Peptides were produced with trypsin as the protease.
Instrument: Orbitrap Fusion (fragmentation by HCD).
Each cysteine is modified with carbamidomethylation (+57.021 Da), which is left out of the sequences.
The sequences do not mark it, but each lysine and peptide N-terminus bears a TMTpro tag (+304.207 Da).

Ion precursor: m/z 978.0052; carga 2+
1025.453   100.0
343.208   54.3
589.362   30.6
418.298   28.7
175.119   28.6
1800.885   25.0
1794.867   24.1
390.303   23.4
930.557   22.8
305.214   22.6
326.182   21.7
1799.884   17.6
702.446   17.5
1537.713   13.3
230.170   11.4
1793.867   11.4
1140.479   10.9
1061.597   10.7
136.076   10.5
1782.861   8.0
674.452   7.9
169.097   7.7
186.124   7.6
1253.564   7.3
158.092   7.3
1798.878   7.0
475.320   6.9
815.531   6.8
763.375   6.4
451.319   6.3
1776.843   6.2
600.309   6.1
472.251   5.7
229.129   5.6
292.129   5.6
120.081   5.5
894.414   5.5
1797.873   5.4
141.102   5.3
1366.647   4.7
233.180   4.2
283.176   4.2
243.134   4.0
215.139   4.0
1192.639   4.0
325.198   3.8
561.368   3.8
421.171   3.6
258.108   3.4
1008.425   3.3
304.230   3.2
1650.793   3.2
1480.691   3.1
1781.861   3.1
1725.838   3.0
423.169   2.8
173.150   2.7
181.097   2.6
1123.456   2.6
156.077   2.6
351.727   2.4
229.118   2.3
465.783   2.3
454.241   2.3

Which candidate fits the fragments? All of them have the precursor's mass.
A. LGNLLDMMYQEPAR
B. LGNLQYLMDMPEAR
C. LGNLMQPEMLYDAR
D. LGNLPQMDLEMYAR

A, which is LGNLLDMMYQEPAR.

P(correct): 0.99
Explained peaks: 136.076 [Y immonium], 141.102 [int PA-CO], 158.092 [y(1)-NH3], 169.097 [int PA], 175.119 [y(1)], 229.118 [int LD], 229.129 [y(2)-NH3], 258.108 [int QE], 292.129 [int YQ], 305.214 [cleaved tag], 325.198 [y(3)-H2O], 326.182 [y(3)-NH3], 343.208 [y(3)], 390.303 [a(1)], 418.298 [b(1)], 421.171 [int YQE], 423.169 [int MYQ], 454.241 [y(4)-H2O], 472.251 [y(4)], 475.320 [b(2)], 561.368 [a(3)], 589.362 [b(3)], 600.309 [y(5)], 674.452 [a(4)], 702.446 [b(4)], 763.375 [y(6)], 815.531 [b(5)], 894.414 [y(7)], 930.557 [b(6)], 1008.425 [y(8)-NH3], 1025.453 [y(8)], 1061.597 [b(7)], 1123.456 [y(9)-NH3], 1140.479 [y(9)], 1192.639 [b(8)], 1253.564 [y(10)], 1366.647 [y(11)], 1480.691 [y(12)], 1537.713 [y(13)]